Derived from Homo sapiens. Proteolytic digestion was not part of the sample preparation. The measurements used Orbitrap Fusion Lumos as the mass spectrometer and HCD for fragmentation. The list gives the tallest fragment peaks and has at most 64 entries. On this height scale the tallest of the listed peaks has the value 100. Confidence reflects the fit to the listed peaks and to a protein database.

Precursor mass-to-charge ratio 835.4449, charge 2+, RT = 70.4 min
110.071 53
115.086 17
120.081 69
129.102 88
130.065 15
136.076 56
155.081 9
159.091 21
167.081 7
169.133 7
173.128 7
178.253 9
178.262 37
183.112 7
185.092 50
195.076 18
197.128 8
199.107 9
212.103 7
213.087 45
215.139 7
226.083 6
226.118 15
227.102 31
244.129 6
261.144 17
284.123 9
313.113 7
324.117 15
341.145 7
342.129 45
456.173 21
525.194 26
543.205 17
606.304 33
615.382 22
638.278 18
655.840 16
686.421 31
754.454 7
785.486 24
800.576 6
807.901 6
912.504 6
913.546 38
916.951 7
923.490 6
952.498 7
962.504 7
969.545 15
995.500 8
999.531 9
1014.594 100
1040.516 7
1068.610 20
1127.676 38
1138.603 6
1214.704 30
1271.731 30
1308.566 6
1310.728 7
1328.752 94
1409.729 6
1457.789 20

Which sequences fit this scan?
DPEGGSITQVARVVIE (0.99)

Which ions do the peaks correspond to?
185.092 (a2), 195.076 (b2-H2O), 197.128 (int. IT-H2O), 199.107 (int. PE-CO), 213.087 (b2), 215.139 (int. IT), 227.102 (int. PE), 261.144 (y2), 284.123 (int. PEG), 324.117 (b3-H2O), 341.145 (int. PEGG), 342.129 (b3), 456.173 (b5), 525.194 (b6-H2O), 543.205 (b6), 606.304 (b12++), 615.382 (y5), 638.278 (b7-H2O), 655.840 (b13++), 686.421 (y6), 785.486 (y7), 913.546 (y8), 1014.594 (y9), 1127.676 (y10), 1214.704 (y11), 1271.731 (y12), 1328.752 (y13), 1409.729 (b14), 1457.789 (y14)

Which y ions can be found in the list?
y2, y5, y6, y7, y8, y9, y10, y11, y12, y13 and y14.

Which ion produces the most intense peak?
m/z: 1014.594 | Ion: y9 | Description: the last 9 residues (TQVARVVIE), charge 1+

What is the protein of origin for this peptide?
Spondin-1 (SPON1, Q9HCB6), residues 391 to 406.